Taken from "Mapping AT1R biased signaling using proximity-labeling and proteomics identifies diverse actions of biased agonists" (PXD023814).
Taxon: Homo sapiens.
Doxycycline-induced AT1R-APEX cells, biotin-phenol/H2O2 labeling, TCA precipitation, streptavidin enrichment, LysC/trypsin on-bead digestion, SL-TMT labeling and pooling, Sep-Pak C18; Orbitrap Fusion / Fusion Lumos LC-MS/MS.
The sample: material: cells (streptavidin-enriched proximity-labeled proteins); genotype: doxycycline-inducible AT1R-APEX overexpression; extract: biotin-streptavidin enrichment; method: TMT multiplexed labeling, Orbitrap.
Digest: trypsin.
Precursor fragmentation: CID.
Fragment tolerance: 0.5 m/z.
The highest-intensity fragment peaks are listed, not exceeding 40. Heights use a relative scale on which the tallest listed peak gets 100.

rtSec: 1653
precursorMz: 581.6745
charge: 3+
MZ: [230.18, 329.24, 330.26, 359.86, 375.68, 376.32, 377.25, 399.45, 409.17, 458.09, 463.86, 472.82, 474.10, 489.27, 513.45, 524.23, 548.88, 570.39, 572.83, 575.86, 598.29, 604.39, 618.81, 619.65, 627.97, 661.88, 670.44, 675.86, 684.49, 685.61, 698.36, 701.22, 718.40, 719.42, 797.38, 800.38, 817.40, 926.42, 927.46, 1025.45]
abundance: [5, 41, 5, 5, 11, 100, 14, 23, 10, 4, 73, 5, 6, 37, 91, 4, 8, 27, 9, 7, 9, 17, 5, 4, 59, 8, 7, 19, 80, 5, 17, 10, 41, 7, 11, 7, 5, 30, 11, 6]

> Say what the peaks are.
376.32 -> y1 +K[TMT6plex]; 489.27 -> y2 +I; 604.39 -> y3 +D; 718.40 -> y4 +N; 359.86 -> y4++; 817.40 -> y5 +V; 474.10 -> y6++ +E; 329.24 -> b1 +[TMT6plex]-V; 698.36 -> b5; 797.38 -> b6 +V; 399.45 -> b6++; 926.42 -> b7 +E; 463.86 -> b7++; 1025.45 -> b8 +V; 513.45 -> b8++; 627.97 -> b10++ +ND; 684.49 -> b11++ +I; 800.38 -> y5-NH3; 618.81 -> b10-H2O++; 670.44 -> a5; 409.17 -> y5++ or b2-NH3; 570.39 -> b4 or b9++; 675.86 -> b11-H2O++ or b11-NH3++; 575.86 -> parent-H2O+++; 377.25 -> y1 iso1; 719.42 -> y4 iso1; 927.46 -> b7 iso1

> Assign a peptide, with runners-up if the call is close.
[TMT6plex]-VPGSQVEVNDIK[TMT6plex], 0.99

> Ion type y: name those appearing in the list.
y1, y2, y3, y4, y5 and y6.

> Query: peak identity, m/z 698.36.
m/z 698.36 is labelled b5, which refers to the first 5 residues (VPGSQ), charge 1+.

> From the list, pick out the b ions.
b1, b5, b6, b7, b8, b10 and b11.